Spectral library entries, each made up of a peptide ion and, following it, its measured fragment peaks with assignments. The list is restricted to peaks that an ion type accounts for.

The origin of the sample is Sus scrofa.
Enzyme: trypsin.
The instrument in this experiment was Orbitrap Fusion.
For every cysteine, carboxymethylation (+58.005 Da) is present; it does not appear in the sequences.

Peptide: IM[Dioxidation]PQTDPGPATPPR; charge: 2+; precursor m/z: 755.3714
(175.118, 3.2) [y1] (226.118, 21.9) [PQ internal] (249.126, 7.5) [a2] (277.122, 18.9) [b2] (309.155, 2.3) [PQT-H2O internal] (327.166, 5.1) [PQT internal] (369.225, 24.4) [y3] (396.722, 2.1) [y8^2] (442.194, 34.5) [PQTD internal] (470.272, 3.1) [y4]
(608.309, 12.0) [y12-H2O^2] (608.808, 14.2) [y12-NH3^2] (617.316, 100.0) [y12^2] (638.365, 3.1) [y6] (695.380, 3.3) [y7] (698.829, 3.3) [y13^2] (718.314, 2.5) [b6] (792.438, 93.1) [y8] (872.384, 3.1) [b8] (1008.511, 22.8) [y10]
(1136.554, 2.0) [y11] (1141.515, 3.4) [b11] (1233.620, 27.8) [y12]
ID confidence: 90%